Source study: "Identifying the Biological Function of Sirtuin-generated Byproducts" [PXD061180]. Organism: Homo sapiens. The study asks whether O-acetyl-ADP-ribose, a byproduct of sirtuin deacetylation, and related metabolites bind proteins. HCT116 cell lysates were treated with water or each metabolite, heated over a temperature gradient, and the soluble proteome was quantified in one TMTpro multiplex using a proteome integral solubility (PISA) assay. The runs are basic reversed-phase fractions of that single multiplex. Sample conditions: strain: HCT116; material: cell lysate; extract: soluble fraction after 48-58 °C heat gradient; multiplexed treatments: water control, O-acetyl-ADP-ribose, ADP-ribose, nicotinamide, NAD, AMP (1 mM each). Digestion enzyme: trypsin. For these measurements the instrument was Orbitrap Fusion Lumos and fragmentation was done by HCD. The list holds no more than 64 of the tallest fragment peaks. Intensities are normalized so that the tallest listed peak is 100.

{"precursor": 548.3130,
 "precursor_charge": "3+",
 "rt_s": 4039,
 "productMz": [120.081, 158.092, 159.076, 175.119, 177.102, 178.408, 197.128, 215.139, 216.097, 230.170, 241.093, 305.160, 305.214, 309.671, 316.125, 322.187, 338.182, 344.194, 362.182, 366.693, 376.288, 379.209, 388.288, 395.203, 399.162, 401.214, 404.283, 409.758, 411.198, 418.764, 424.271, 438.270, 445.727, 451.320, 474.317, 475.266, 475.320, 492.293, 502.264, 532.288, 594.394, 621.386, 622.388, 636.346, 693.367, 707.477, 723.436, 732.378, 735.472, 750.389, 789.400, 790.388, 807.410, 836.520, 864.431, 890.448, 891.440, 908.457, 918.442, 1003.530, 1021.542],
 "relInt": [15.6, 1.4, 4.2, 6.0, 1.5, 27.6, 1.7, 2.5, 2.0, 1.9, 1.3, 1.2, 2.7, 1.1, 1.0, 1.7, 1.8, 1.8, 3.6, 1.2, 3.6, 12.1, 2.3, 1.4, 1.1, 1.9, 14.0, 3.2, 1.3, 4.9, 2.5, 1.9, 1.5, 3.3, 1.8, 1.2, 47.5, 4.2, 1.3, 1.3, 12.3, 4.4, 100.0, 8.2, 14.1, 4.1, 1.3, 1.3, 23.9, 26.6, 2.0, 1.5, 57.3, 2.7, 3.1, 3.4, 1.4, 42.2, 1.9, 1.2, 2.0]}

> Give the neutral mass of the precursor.
The neutral mass is 1641.917 Da, from (m/z − 1.00728) × 3.

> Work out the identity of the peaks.
175.119 [y1]; 322.187 [y2]; 379.209 [y3]; 492.293 [y4]; 636.346 [y6]; 693.367 [y7]; 750.389 [y8]; 807.410 [y9]; 908.457 [y10]; 1021.542 [y11]; 404.283 [b1]; 475.320 [b2]; 622.388 [b3]; 735.472 [b4]; 836.520 [b5]; 158.092 [y1-NH3]; 305.160 [y2-NH3]; 362.182 [y3-NH3]; 475.266 [y4-NH3]; 532.288 [y5-NH3]; 309.671 [y6-H2O^2+]; 338.182 [y7-H2O^2+]; 732.378 [y8-H2O]; 366.693 [y8-H2O^2+]; 789.400 [y9-H2O]; 790.388 [y9-NH3]; 395.203 [y9-H2O^2+]; 890.448 [y10-H2O]; 445.727 [y10-H2O^2+]; 1003.530 [y11-H2O]; 376.288 [a1]; 594.394 [a3]; 707.477 [a4]; 159.076 [TG internal]; 197.128 [IT-H2O internal]; 215.139 [IT internal]; 216.097 [TGG internal]; 120.081 [imm. F]; 305.214 [whole tag]

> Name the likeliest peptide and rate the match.
1. [TMTpro]-VAFITGGGSGIGFR (secure)

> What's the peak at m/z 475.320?
It is b2 at m/z 475.320: the first 2 residues (VA), charge 1+.

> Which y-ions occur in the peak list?
y1, y2, y3, y4, y6, y7, y8, y9, y10 and y11.

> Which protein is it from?
Peroxisomal 2,4-dienoyl-CoA reductase [(3E)-enoyl-CoA-producing] (DECR2, Q9NUI1), residues 30 to 43.

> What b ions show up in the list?
b1, b2, b3, b4 and b5.